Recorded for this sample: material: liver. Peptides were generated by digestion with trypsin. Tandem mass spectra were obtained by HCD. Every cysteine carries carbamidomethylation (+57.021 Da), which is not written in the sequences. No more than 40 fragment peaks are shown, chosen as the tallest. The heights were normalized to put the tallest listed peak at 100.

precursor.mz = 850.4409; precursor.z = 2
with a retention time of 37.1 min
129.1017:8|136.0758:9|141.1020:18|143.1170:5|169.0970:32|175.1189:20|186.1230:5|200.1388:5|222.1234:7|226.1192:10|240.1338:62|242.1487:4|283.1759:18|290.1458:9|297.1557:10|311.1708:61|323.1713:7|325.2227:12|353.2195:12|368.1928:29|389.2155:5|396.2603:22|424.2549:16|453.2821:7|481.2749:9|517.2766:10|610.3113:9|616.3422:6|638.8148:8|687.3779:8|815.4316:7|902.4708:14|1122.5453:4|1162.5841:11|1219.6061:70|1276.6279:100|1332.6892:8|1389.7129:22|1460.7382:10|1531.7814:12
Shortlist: unassigned
Precursor neutral mass: 1698.867 Da